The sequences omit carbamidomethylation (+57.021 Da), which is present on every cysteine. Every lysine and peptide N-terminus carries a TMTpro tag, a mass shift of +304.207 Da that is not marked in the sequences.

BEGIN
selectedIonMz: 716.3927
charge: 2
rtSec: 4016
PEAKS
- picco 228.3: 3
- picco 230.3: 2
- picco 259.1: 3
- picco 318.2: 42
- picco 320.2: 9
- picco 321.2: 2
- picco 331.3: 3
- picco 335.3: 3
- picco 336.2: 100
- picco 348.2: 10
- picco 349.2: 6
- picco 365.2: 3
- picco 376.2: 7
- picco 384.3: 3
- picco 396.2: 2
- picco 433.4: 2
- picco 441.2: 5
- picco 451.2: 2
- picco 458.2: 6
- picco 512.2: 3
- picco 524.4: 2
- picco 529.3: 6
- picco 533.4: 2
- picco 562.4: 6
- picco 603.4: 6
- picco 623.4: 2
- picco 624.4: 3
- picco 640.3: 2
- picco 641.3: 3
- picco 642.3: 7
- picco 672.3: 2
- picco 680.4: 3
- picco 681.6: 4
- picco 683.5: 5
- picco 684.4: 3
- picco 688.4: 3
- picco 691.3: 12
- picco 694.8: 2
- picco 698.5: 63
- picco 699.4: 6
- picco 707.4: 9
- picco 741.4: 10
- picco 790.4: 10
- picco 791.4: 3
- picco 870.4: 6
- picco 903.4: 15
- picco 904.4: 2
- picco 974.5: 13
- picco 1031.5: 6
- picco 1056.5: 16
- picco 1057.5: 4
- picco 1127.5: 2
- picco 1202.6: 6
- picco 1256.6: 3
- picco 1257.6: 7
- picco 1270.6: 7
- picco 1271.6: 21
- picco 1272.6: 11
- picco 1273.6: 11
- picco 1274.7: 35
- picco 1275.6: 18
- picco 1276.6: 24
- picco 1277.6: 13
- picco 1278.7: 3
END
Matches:
- AGEEVIAGPER [0.99]
Elemental formula: C55[13C]7H103N15[15N]2O21
Error: +1.3 ppm
Explained intensity: 27%
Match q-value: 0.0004
Protein match: G-protein coupled receptor-associated sorting protein 2 (GPRASP2, Q96D09)
Protein positions: 18-28
Precursor neutral mass: 1430.771 Da
Order not fixed by the main ion series: P9-E10
Fragment assignments: 458.2: y4, 529.3: y5, 642.3: y6, 741.4: y7, 870.4: y8, 1056.5: y10, 376.2: b1, 433.4: b2, 562.4: b3, 691.3: b4, 790.4: b5, 903.4: b6, 974.5: b7, 1031.5: b8, 1257.6: b10, 441.2: y4-NH3, 512.2: y5-NH3, 624.4: y6-H2O, 348.2: a1, 707.4: precursor-H2O++, 791.4: b5 iso1, 904.4: b6 iso1, 1057.5: y10 iso1

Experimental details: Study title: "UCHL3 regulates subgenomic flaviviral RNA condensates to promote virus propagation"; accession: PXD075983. Taxon: Homo sapiens. The sample: strain: HEK293; material: streptavidin pulldown of cell lysate; extract: biotinylated proteins (BASU proximity labelling, streptavidin enrichment); mixed conditions: ZIKV sfRNA-BoxB or control RNA motif, Zika virus or mock infection. Proteolytic enzyme: trypsin. For these measurements the instrument was Q Exactive HF and fragmentation was done by CID. Fragments were measured at unit resolution, so match them within 0.5 m/z.